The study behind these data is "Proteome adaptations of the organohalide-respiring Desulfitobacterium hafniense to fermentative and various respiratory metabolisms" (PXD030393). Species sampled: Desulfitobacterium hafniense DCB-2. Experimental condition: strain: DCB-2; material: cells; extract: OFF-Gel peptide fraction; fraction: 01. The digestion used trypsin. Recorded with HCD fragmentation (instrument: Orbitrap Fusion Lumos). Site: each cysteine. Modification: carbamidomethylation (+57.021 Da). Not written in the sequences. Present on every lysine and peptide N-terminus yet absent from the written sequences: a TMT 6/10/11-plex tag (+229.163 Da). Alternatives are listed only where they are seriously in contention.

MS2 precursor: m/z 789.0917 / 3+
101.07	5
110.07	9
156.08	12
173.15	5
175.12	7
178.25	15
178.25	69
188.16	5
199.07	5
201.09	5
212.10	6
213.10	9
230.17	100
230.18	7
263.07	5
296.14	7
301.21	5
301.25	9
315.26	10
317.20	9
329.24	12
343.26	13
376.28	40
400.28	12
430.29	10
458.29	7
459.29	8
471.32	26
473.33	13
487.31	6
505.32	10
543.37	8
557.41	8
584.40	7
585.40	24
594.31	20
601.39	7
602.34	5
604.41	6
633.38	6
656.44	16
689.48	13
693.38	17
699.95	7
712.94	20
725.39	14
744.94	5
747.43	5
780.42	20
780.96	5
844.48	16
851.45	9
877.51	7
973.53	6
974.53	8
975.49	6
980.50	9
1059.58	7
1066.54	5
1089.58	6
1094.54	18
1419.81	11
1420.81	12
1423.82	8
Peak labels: y1 376.28, y2 505.32, y3 633.38, y4 747.43, y5 844.48, y8 1059.58, b1 317.20, b3 594.31, b4 693.38, b5 780.42, b6 851.45, b7 980.50, b8 1094.54, y2-18 487.31, a8 1066.54, imm(Q) 101.07, intact tag 230.17
Top hit: SNYVSAENIVGGTPNQEK - confident, 99%
Elemental formula: C96[13C]8H167N25[15N]2O35; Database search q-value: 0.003; Protein match: Reductive dehalogenase (Dhaf_0713, B8FVZ1); Position in protein: 142-159; Taxon: Desulfitobacterium hafniense; Measured neutral mass: 2364.253 Da; Cleavage: one end was not made by the enzyme; Stretches of unproven order: N2-Y3, I9-V10, G11-T13